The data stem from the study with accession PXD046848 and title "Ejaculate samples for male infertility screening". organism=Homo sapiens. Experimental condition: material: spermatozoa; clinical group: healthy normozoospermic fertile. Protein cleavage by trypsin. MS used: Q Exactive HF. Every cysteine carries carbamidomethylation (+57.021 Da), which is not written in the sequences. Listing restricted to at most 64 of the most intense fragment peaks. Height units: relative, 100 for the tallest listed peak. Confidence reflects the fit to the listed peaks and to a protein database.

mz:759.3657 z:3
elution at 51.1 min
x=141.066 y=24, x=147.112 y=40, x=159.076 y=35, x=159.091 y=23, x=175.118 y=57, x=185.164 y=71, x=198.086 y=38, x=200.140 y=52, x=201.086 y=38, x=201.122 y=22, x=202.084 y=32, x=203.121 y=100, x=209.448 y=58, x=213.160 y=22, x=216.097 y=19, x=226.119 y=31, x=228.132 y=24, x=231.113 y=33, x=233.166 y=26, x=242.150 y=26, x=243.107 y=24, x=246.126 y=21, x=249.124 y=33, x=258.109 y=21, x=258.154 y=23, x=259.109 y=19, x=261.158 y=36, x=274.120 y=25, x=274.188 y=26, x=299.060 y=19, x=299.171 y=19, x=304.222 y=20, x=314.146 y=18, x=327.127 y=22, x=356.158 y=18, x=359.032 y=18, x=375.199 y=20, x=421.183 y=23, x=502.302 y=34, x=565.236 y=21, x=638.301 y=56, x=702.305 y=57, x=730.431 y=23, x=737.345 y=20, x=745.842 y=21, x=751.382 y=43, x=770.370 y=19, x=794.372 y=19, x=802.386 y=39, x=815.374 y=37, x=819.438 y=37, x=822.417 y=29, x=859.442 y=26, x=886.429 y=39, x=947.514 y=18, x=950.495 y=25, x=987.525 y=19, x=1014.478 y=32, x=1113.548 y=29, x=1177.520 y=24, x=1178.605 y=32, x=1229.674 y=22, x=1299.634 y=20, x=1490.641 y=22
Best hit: GTGSAEAVLQNAYQAIHNEM(ox)R (99%)
Monoisotopic mass: 2275.0651 Da
Mass error: +4.4 ppm
Matched intensity: 36%
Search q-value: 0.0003
Source protein: A-kinase anchor protein 3 (AKAP3, O75969)
Protein positions: 722-742
Precursor neutral mass: 2275.075 Da
Residues the ladder does not order: G1-T2, S4-V8, Q10-A12, N18-M20
Annotated peaks:
mz,ion
141.066,b2-H2O
159.076,b2
175.118,y1
198.086,b3-H2O
216.097,b3
258.154,y2-CH4SO
274.120,y4-H2O^2+
314.146,QNA internal
356.158,b5-H2O
565.236,y4
638.301,y5-CH4SO
702.305,y5
737.345,y12-NH3^2+
745.842,y12^2+
751.382,y6-CH4SO
802.386,y13^2+
815.374,y6
822.417,y7-CH4SO
886.429,y7
1014.478,y8
1113.548,y9-CH4SO
1177.520,y9